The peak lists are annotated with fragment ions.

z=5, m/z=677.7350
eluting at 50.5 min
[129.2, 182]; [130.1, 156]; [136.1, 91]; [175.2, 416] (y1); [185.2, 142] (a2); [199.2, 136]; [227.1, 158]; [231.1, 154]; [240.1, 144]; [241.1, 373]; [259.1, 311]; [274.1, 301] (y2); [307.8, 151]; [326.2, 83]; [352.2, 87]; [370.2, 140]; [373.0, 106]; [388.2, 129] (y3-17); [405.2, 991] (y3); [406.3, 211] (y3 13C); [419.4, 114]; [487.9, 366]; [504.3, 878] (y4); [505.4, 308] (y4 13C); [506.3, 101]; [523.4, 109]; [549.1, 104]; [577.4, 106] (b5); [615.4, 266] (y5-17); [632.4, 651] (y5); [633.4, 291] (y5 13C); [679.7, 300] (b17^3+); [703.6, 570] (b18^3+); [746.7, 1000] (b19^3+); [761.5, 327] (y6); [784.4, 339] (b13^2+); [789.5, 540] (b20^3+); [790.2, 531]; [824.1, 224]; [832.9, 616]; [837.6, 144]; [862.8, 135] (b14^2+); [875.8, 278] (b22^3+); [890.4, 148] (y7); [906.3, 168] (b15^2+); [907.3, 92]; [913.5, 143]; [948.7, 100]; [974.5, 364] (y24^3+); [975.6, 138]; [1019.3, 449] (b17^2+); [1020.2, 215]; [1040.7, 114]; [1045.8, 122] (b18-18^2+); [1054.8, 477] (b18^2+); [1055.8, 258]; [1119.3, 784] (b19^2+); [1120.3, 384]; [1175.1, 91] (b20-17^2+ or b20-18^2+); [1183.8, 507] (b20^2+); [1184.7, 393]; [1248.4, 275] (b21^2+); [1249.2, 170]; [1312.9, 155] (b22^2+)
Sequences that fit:
1. IVNHLEKESQEFLRSPEAEEEEEQVMVR (0.99)
Formula: C144H230N40O52S
Precursor error: +2.4 ppm
Explained intensity: 64%
Bonds covered: 16 of 27
Source protein: Nestin (Nes, Q6P5H2)
Protein positions: 949-976
Observed mass: 3383.639 Da
Order taken from the database: I1-H4, E6-L13, P16-E17

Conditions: Species of origin: Mus musculus. The sample: strain: TX1072 female embryonic stem cell line or derived clone; material: embryonic stem cell nuclear extract; extract: anti-FLAG immunoprecipitation, on-bead digest. The proteins were cleaved with trypsin. Mass spectrometer: Orbitrap Fusion. Fragmentation method: HCD. Expect fragment mass errors of up to 0.5 m/z.